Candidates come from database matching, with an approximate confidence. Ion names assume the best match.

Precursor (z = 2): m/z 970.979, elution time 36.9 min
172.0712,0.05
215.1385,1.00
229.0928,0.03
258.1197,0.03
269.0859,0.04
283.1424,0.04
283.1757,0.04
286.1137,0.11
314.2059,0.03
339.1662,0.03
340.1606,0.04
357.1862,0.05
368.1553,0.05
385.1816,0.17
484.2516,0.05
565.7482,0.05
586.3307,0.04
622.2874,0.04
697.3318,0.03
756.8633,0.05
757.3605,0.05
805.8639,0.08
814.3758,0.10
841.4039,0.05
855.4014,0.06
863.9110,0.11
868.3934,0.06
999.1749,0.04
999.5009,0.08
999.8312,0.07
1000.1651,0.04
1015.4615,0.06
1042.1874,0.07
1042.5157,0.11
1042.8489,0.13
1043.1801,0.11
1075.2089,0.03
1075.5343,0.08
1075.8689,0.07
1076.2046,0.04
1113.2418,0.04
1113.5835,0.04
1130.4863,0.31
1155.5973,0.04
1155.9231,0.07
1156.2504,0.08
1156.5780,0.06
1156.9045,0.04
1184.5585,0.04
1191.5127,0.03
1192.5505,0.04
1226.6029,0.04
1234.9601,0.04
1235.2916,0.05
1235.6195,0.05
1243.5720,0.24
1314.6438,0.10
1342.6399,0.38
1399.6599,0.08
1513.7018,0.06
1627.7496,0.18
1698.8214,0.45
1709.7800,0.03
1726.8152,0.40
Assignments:
- 172.0712: internal-GN
- 215.1385: y2
- 229.0928: internal-NN
- 283.1424: a2
- 286.1137: internal-GNN
- 314.2059: y3
- 385.1816: internal-VGNN
- 565.7482: b9^2
- 622.2874: b10^2
- 697.3318: b5
- 757.3605: b13^2
- 805.8639: b14-NH3^2
- 814.3758: b14^2
- 855.4014: b15-NH3^2
- 863.9110: b15^2
- 868.3934: b7
- 1015.4615: b8
- 1130.4863: b9
- 1226.6029: y12-H2O
- 1243.5720: b10
- 1314.6438: a11
- 1342.6399: b11
- 1399.6599: b12
- 1513.7018: b13
- 1627.7496: b14
- 1698.8214: a15
- 1709.7800: b15-NH3
- 1726.8152: b15
ID: FYTREGNFDLVGNNVPV, 99%
Elemental formula: C88H129N23O27
Calculated monoisotopic mass: 1939.9428 Da
Bonds covered: 10 of 16
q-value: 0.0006
Precursor neutral mass: 1939.943 Da

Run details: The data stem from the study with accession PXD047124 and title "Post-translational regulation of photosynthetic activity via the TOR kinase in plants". Organism: Nicotiana benthamiana. Experimental condition: material: leaf; treatment: vehicle (DMSO). Proteins were subjected to digestion with trypsin. MS instrument: Q Exactive | fragmentation: HCD.